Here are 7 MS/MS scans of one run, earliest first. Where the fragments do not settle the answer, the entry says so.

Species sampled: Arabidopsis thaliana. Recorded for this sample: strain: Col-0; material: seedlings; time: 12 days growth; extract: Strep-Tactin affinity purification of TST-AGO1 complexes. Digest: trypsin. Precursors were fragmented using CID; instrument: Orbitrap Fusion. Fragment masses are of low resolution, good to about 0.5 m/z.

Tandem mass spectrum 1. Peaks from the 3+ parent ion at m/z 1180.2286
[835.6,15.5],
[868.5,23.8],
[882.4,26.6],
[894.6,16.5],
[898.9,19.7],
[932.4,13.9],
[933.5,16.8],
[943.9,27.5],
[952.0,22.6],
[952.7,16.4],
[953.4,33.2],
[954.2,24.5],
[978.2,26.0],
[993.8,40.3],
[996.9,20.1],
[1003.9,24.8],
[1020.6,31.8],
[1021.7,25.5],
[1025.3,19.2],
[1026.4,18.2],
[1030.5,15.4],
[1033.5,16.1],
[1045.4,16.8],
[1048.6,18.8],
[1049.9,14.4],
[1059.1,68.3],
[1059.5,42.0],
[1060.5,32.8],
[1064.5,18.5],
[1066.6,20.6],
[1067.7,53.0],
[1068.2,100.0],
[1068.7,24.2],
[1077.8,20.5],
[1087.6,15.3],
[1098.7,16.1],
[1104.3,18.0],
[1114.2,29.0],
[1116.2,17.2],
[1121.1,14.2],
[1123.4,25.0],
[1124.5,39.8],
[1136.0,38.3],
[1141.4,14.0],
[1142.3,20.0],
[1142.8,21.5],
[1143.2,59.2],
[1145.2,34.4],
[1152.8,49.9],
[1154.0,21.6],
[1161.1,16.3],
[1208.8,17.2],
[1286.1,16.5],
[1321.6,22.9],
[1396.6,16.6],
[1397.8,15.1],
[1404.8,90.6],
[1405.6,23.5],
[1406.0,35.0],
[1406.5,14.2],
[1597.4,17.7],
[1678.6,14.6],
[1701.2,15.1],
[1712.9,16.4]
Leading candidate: RPQLPGNASNANEVVQQTTQPEASSDANGQDWK at M+1
Assignment confidence: 25%
Other contenders: RPQLPGN(+0.98)ASNANEVVQQTTQPEASSDANGQDWK [5%]; RPQ(+0.98)LPGNASNANEVVQQTTQPEASSDANGQDWK [5%]; RPQLPGNASNAN(+0.98)EVVQQTTQPEASSDANGQDWK [5%]
Peak annotations (top candidate): y17++ 932.4 | y8 933.5 | b18++ 953.4 | y9 1020.6 | y9 isotope 1021.7 | y19++ 1045.4 | b20++ 1067.7 | b21++ 1116.2 | b27++ 1396.6 | y13 1404.8

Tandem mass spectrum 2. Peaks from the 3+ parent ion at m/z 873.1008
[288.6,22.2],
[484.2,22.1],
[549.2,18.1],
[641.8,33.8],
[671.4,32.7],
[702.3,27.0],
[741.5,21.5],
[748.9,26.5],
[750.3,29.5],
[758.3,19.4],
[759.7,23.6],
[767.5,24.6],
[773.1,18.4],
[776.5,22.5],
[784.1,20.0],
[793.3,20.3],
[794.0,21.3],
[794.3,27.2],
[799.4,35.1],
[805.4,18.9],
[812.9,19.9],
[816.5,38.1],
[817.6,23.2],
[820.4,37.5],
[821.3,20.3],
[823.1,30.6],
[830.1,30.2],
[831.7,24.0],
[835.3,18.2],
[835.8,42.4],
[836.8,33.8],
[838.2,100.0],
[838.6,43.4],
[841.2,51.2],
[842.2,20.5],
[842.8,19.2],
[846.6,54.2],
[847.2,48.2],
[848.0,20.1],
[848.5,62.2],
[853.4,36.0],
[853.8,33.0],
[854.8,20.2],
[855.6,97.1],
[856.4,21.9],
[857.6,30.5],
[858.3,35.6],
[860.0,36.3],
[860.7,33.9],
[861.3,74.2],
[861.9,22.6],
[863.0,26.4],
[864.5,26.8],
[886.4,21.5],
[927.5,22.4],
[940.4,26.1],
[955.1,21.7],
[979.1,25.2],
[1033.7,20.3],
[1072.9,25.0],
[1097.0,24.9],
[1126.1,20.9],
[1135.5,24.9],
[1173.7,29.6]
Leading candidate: RPSNGASEVGPVMGASSWPALSETTK at M+1
Assignment confidence: 55%
Peak annotations: b13++ 641.8 | b17-H2O++ 784.1 | b17++ 793.3 | b8 799.4 | y16++ 831.7 | y8 846.6 | y17++ 860.0 | b18++ 886.4 | a10 927.5

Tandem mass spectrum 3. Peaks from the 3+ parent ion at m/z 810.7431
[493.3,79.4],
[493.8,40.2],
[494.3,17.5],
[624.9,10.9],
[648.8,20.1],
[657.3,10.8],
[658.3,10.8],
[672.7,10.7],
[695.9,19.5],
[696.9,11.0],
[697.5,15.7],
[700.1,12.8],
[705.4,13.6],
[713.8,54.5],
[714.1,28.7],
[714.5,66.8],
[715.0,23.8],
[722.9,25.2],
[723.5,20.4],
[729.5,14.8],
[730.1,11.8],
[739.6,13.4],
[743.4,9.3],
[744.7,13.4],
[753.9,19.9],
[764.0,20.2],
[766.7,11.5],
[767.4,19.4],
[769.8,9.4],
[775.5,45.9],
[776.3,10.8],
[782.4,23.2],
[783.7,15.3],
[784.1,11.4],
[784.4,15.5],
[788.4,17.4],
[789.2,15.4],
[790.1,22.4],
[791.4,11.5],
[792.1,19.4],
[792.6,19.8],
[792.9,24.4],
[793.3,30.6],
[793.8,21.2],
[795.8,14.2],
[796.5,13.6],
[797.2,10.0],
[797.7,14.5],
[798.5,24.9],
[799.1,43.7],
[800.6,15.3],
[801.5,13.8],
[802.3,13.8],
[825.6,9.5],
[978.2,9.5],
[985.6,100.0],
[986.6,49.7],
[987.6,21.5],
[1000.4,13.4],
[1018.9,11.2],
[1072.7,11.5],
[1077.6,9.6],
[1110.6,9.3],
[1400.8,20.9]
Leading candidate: AVMVSGKEEPESSLPPSMDGLLR at M+1
Assignment confidence: 35%
Peak annotations: y9++ 493.3 | b14-H2O++ 713.8 | b14++ 722.9 | b8-H2O 784.4 | b8 802.3 | y9 985.6

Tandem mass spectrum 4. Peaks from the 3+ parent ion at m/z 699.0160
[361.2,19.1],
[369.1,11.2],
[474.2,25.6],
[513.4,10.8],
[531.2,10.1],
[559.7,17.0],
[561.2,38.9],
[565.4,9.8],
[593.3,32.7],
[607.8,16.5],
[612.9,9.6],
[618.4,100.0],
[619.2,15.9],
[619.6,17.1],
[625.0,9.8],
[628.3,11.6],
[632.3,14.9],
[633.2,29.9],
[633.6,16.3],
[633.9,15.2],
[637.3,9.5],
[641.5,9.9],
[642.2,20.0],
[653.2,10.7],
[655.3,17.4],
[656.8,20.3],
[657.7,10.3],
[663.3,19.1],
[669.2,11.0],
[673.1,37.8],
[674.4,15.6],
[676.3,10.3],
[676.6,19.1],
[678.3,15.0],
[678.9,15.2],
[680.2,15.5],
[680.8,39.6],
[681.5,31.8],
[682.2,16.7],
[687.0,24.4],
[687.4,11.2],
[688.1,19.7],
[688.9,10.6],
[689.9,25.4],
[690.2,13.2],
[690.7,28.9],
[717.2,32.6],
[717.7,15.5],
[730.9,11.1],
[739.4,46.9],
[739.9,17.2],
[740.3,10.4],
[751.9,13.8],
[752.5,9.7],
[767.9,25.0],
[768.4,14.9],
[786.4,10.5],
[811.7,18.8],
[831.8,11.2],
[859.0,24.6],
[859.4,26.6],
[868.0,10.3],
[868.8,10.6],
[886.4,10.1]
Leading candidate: C(+71.04)VTAFPDQQGFLVGSIEGR
Assignment confidence: 35%
Peak annotations: y3 361.2 | y4 474.2 | b9++ 531.2 | b10++ 559.7 | y5 561.2 | b5 593.3 | y6 618.4 | b11++ 633.2 | b12-H2O++ 680.8 | b12++ 689.9 | y7 717.2 | b13++ 739.4 | y14++ 751.9 | b14++ 767.9 | b16++ 868.0

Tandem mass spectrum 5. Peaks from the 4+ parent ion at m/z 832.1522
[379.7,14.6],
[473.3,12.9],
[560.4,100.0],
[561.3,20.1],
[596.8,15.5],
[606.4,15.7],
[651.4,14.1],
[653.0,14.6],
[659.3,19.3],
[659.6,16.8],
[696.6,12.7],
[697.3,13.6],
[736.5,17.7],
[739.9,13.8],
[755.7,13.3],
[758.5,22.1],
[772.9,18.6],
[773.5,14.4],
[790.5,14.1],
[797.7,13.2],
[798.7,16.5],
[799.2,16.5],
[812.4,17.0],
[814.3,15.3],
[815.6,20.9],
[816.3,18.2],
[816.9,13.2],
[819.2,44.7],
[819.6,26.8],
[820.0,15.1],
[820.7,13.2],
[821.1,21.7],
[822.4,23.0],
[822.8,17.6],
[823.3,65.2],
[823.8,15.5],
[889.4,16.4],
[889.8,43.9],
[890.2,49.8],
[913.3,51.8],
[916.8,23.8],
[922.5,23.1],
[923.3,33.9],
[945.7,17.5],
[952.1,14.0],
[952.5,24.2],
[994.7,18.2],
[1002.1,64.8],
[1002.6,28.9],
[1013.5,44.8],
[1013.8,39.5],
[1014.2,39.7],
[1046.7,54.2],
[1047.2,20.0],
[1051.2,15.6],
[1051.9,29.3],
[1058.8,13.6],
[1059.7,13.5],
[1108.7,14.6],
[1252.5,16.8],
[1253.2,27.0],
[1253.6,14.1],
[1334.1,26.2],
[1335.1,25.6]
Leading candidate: no peptide assigned

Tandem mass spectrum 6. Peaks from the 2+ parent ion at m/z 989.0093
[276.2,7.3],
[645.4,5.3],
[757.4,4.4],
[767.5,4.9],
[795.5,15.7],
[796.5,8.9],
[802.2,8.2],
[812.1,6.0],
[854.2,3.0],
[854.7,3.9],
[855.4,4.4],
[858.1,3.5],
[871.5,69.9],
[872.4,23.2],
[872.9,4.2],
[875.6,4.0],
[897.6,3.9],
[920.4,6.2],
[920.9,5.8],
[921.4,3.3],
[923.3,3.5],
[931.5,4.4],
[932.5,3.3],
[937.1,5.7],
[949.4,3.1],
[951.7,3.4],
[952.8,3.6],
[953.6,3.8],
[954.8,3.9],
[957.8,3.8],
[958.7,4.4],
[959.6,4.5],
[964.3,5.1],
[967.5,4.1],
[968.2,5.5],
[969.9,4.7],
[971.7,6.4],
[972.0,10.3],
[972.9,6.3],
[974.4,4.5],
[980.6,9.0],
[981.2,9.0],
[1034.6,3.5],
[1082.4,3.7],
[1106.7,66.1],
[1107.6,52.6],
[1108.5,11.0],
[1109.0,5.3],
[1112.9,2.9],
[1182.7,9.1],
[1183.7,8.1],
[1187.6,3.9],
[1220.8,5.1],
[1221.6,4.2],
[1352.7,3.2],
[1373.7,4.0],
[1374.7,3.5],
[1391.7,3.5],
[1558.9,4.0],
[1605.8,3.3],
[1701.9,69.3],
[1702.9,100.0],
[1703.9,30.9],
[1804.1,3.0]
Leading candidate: not identified

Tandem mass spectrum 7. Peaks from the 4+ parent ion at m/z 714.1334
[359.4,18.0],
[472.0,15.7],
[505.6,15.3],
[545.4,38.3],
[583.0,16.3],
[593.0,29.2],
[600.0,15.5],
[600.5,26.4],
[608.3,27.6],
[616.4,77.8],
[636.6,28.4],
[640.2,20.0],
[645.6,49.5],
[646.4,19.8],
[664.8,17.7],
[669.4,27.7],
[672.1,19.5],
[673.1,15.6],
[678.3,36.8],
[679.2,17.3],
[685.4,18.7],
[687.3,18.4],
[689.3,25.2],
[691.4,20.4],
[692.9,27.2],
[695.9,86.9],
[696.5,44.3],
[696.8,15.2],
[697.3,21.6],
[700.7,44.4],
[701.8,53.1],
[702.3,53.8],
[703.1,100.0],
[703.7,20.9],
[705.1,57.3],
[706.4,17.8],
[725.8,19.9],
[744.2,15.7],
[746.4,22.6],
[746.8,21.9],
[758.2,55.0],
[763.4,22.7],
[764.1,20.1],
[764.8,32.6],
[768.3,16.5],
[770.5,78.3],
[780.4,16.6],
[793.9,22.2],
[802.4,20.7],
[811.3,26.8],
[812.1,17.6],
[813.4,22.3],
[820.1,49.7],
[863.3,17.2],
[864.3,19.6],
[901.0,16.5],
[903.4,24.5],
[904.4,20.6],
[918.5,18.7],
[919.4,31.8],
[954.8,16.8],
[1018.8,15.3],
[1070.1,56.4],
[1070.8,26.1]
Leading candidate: EGQVIGYLHQLGTELPVTSDVAGEVLK at M+1
Assignment confidence: 50%
Peak annotations: y3 359.4 | y5 545.4 | y6 616.4 | y20+++ 703.1 | b14++ 763.4 | y8-NH3 813.4 | b15++ 820.1